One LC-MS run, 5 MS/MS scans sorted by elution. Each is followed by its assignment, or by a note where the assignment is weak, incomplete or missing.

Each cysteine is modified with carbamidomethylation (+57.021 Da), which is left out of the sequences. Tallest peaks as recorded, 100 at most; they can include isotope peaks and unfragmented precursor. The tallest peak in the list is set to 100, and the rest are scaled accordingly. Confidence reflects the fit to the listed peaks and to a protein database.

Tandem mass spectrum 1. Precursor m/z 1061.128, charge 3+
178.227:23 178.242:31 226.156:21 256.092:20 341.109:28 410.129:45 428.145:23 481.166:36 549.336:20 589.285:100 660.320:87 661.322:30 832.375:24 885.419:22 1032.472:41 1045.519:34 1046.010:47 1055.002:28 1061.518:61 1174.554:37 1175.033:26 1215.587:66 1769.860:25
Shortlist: {"EGDGSATTDAAPATS[Phospho]PKAEEPSKAGDAPSEEK": "tentative, 50%"}
Measured neutral mass: 3180.362 Da
Annotated peaks: PK internal (226.156) | b4-18 (341.109) | b5-18 (428.145) | y5 (589.285) | y6 (660.320) | y6 M+1 (661.322) | y8 (832.375) | y23(2+) (1174.554) | y12 (1215.587) | y17 (1769.860)

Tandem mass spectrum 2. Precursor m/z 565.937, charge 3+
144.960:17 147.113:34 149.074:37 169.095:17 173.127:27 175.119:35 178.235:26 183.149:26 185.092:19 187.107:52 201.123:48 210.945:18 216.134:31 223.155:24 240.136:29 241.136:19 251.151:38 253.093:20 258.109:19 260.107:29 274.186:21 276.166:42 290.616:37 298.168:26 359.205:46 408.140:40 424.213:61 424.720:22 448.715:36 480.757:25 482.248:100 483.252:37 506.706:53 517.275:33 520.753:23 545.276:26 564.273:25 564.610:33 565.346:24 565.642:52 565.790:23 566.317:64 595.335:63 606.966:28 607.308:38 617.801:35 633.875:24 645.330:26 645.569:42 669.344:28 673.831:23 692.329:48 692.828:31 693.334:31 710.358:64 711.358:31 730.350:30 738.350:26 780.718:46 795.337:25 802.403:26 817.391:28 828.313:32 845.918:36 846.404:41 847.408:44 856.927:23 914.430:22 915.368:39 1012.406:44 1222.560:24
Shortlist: {"VTSSVPLPSGGTSS[Phospho]PSR": "tentative, 55%", "VTSSVPLPSGGTS[Phospho]SPSR": "doubtful, 20%", "VTSSVPLPSGGT[Phospho]SSPSR": "doubtful, 10%"}
These differ only in where the modification sits.
Taxon: Mus musculus
Measured neutral mass: 1694.789 Da
Annotated peaks (first sequence): a2 (173.127) | y1 (175.119) | b2 (201.123) | y3 (359.205) | y10(2+) (506.706) | y8-98 (730.350) | y9-98 (817.391) | y8 (828.313) | y10-98 (914.430) | y9 (915.368) | y10 (1012.406) | y12 (1222.560)

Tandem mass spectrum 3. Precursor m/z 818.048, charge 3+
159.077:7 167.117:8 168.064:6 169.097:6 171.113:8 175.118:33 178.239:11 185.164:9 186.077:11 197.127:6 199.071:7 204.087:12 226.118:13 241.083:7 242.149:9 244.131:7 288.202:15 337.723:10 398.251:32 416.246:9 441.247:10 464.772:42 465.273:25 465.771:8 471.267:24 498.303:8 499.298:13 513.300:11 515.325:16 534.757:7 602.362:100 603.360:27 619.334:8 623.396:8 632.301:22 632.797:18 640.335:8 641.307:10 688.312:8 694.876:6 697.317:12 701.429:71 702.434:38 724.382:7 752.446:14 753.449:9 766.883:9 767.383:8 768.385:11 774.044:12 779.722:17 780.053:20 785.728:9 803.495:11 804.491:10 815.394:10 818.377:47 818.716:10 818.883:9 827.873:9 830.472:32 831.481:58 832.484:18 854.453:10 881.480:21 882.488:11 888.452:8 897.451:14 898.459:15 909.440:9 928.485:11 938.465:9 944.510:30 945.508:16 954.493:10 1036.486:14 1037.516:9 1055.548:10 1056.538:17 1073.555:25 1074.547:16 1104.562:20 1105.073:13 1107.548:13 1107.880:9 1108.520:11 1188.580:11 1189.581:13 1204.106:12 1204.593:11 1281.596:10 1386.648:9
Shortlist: {"LQRPKEESS[Phospho]EDENEVSNILR": "leaning, 65%", "LQRPKEES[Phospho]SEDENEVSNILR": "doubtful, 30%"}
These differ only in where the modification sits.
Taxon: Mus musculus
Measured neutral mass: 2451.122 Da
Annotated peaks (first sequence): y1 (175.118) | b2 (242.149) | y2 (288.202) | b3 (398.251) | b7(2+) (441.247) | y4-17 (498.303) | y4 (515.325) | y5 (602.362) | y5 M+1 (603.360) | b5 (623.396) | b11-98(2+) (641.307) | y6 (701.429) | y6 M+1 (702.434) | b6 (752.446) | b6 M+1 (753.449) | y7 (830.472) | b7 (881.480) | b7 M+1 (882.488) | y8 (944.510) | y8 M+1 (945.508) | y9-18 (1055.548) | y9-17 (1056.538) | y9 (1073.555) | y10 (1188.580) | y10 M+1 (1189.581) | b11-98 (1281.596) | y12-98 (1386.648)

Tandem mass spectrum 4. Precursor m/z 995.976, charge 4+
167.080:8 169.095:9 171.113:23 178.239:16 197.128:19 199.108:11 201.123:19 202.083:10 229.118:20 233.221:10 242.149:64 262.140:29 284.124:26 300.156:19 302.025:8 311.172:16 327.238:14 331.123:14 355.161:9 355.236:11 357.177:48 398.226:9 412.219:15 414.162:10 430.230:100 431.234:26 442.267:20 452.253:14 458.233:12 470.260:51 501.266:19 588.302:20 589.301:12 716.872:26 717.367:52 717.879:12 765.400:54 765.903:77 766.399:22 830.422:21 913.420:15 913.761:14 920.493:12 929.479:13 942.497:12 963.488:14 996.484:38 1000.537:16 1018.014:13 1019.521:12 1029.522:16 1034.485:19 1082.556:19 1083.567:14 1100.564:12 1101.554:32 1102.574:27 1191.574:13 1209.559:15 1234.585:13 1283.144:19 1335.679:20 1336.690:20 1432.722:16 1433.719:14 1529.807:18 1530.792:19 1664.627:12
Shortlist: {"IGALDLTNSSSSSS[Phospho]PTTTTHSPAASPPPHTAVLESAPADK": "doubtful, 20%", "IGALDLTNSSSSSSPTTTTHS[Phospho]PAASPPPHTAVLESAPADK": "doubtful, 15%", "IGALDLTNSSSSSSPTTTTHSPAAS[Phospho]PPPHTAVLESAPADK": "doubtful, 5%", "IGALDLTNS[Phospho]SSSSSPTTTTHSPAASPPPHTAVLESAPADK": "doubtful, 5%"}
These differ only in where the modification sits.
Measured neutral mass: 3979.875 Da
Annotated peaks (first sequence): PA internal (169.095) | b2 (171.113) | PT internal (199.108) | LD-28 internal (201.123) | NS internal (202.083) | LD internal (229.118) | b3 (242.149) | y2 (262.140) | PAD internal (284.124) | ALD internal (300.156) | a4 (327.238) | APAD internal (355.161) | b4 (355.236) | GALD internal (357.177) | y4-18 (412.219) | y4 (430.230) | y4 M+1 (431.234) | a5 (442.267) | b5-18 (452.253) | b5 (470.260) | y5 (501.266) | y6 (588.302) | y6 M+1 (589.301) | y14(2+) (716.872) | y15(2+) (765.400) | y15(2+) M+1 (765.903) | y15(2+) M+2 (766.399) | y8 (830.422) | y9 (929.479) | y20-17(2+) (963.488) | y10 (1000.537) | y22-17(2+) (1082.556) | y36(3+) (1209.559) | y13 (1335.679) | y13 M+1 (1336.690) | y14 (1432.722) | y14 M+1 (1433.719) | y15 (1529.807)

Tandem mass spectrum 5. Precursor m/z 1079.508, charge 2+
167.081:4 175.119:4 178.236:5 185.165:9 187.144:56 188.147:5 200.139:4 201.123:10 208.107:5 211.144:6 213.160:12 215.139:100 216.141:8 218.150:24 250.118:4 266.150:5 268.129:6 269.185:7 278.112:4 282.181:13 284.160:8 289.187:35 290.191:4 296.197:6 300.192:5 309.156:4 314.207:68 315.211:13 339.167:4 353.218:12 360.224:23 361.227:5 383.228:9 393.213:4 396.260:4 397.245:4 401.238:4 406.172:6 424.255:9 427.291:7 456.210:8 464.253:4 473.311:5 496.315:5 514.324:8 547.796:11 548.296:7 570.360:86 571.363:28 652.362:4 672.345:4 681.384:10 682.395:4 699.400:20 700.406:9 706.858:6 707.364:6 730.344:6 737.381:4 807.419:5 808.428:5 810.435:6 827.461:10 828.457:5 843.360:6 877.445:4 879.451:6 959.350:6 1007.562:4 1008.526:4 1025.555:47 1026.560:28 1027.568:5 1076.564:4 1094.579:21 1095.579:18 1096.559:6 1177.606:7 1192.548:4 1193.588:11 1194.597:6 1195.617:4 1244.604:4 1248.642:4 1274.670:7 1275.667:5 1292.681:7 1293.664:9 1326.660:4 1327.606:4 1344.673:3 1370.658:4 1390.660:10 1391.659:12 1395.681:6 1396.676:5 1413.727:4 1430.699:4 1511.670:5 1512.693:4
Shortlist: {"TLVLSSS[Phospho]PTS[Phospho]PTQEPLAAAK": "fairly confident, 95%"}
Molecular formula: C87H150N22O37P2
Calculated monoisotopic mass: 2157.0007 Da
Taxon: Mus musculus
Measured neutral mass: 2157.001 Da
Annotated peaks: LV-28 internal (185.165) | a2 (187.144) | a2 M+1 (188.147) | y2-18 (200.139) | y2-17 (201.123) | PL internal (211.144) | LV internal (213.160) | b2 (215.139) | b2 M+1 (216.141) | y2 (218.150) | PLA internal (282.181) | y3 (289.187) | y3 M+1 (290.191) | b3-18 (296.197) | VLS internal (300.192) | b3 (314.207) | b3 M+1 (315.211) | PLAA internal (353.218) | y4 (360.224) | y4 M+1 (361.227) | PLAAA internal (424.255) | b4 (427.291) | PTQE internal (456.210) | y5 (473.311) | b5-18 (496.315) | b5 (514.324) | y11-98(2+) (547.796) | y11-98(2+) M+1 (548.296) | y6 (570.360) | y6 M+1 (571.363) | y7 (699.400) | y7 M+1 (700.406) | y14-98(2+) (730.344) | y8-17 (810.435) | y8 (827.461) | y10-17 (1008.526) | y10 (1025.555) | y10 M+1 (1026.560) | y10 M+2 (1027.568) | y11-98 (1094.579) | y11-98 M+1 (1095.579) | y13-98 (1292.681) | y13 (1390.660) | y13 M+1 (1391.659)

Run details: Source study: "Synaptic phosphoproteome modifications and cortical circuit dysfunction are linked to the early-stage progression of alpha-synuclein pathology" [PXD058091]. Source species: Mus musculus. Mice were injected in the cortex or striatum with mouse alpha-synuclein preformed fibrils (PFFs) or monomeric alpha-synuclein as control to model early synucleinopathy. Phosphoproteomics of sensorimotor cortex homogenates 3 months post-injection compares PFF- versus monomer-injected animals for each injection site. The sample was digested using trypsin. Spectra from Orbitrap Fusion Lumos, fragmentation method HCD.